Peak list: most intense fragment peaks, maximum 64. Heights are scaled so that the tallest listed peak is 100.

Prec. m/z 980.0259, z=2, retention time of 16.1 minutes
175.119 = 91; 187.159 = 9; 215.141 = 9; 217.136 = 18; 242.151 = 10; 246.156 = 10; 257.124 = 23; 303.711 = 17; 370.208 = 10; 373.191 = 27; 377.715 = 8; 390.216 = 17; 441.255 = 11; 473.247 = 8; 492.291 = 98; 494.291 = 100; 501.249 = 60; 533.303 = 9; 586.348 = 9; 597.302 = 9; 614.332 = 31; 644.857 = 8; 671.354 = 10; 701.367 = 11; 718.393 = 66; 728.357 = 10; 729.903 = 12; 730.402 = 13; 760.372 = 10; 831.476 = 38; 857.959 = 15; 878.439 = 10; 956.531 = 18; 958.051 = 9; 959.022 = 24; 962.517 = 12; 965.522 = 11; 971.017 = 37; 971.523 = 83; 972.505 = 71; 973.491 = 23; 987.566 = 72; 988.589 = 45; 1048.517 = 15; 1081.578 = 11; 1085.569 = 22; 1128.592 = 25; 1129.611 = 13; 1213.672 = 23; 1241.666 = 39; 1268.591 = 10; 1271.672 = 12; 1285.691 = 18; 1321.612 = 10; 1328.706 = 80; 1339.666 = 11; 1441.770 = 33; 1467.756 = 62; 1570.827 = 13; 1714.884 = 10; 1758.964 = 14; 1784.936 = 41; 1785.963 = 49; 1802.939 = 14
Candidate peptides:
  MLQQIGSVDRIPEFVAR (confidence 0.99)
Modifications: none | Error: -1.8 ppm | Explained intensity: 69% | Backbone bonds with an ion: 11 of 16 | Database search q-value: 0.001 | Observed mass: 1958.037 Da
Peak assignments: y1 at 175.119, y2 at 246.156, y4 at 492.291, y6 at 718.393, y7 at 831.476, y8 at 987.566, y8 2+ at 494.291, y11 2+ at 644.857, y13 2+ at 729.903, y15 2+ at 857.959, b3 at 373.191, b4 at 501.249, b5 at 614.332, b6 at 671.354, b10 at 1128.592, b11 at 1241.666, b13 at 1467.756, b16 at 1784.936, y6-NH3 at 701.367, y9-NH3 at 1085.569, y11-NH3 at 1271.672, y12-NH3 at 1328.706, y13-NH3 at 1441.770, b5-NH3 at 597.302, a2 at 217.136, a11 at 1213.672, p-H2O 2+ at 971.017, p-NH3 2+ at 971.523, int LQ at 242.151, int QQ at 257.124, int LQQ at 370.208, y13 2+ iso1 at 730.402

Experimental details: Experimental condition: organism: unclassified Chromatiaceae bacterium; strain: isolate SS13; material: cells. Protease used: trypsin. Note that the instrument was Q Exactive HF.